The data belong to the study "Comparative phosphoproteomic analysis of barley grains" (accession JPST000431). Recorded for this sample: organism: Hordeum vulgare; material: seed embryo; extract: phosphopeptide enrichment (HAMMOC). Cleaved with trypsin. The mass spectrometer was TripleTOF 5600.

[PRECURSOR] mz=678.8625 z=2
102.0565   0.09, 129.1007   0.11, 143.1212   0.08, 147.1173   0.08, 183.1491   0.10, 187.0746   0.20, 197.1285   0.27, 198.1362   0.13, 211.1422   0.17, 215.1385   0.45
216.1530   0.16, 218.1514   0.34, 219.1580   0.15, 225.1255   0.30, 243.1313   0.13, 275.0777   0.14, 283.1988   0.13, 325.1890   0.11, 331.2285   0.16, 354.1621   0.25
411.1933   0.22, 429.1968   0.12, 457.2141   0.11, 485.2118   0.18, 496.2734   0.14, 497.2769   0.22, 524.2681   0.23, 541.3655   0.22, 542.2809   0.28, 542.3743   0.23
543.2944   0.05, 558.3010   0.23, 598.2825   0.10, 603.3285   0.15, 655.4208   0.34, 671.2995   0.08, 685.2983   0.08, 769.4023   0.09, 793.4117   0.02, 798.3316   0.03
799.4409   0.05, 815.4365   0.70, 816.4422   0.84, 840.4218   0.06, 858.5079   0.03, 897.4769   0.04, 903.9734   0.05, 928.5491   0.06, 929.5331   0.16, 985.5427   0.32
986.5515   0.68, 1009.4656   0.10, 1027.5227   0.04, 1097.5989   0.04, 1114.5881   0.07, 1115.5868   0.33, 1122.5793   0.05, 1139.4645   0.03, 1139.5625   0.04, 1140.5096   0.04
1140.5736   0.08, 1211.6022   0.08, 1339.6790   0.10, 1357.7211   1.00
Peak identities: [(218.1514, "y2"), (331.2285, "y3"), (541.3655, "y5"), (655.4208, "y6"), (815.4365, "y7"), (985.5427, "y9"), (1114.5881, "y10"), (243.1313, "b2"), (429.1968, "b4"), (542.2809, "b5"), (1139.5625, "b10"), (129.1007, "y1-H2O"), (225.1255, "b2-H2O"), (354.1621, "b3-H2O"), (411.1933, "b4-H2O"), (524.2681, "b5-H2O"), (798.3316, "b7-H2O"), (1009.4656, "b9-NH3"), (102.0565, "a1"), (215.1385, "a2"), (485.2118, "internal IC[+57.0215]NP")]
Candidate: ELEGIC[+57.0215]NPIIAK [favoured]; ELEGLC[+57.0215]NPIIAK [outside chance]
Mass alone cannot separate the I and L versions.
Observed mass: 1355.710 Da